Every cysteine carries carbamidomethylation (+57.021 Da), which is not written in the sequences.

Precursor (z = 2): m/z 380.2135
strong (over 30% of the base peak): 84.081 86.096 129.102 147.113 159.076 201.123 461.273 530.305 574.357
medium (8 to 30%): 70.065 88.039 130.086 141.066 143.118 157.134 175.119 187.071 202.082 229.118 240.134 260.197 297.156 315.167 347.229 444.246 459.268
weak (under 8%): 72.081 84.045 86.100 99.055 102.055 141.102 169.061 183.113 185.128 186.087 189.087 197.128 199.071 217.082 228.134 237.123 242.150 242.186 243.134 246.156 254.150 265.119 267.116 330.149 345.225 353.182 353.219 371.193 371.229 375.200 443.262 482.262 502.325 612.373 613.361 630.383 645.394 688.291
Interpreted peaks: 147.113 (y1 +K), 260.197 (y2 +I), 243.134 (b2 +(ac)-TV), 371.193 (b4 +GA), 129.102 (y1-H2O), 130.086 (y1-NH3), 242.186 (y2-H2O), 371.229 (y3-H2O), 443.262 (y4-NH3), 353.182 (b4-H2O), 228.134 (internal VGA), 72.081 (imm(V)), 84.045 (imm(E-H2O)), 84.081 (imm(K-NH3)), 86.096 (imm(L/I)), 102.055 (imm(E))
Likeliest peptide: (ac)-TVGAEIK [very likely]
Modifications: acetylation on the N-terminus; Elemental formula: C33H58N8O12; Precursor error: -6.5 ppm; Measured neutral mass: 758.412 Da

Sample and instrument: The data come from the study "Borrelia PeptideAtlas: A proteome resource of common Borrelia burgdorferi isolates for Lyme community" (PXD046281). Organism of origin: Borreliella burgdorferi. Sample details: run type: fraction series; strain: B31-5A4; extract: total proteome, high pH reversed-phase fractionation; fraction: fraction 8.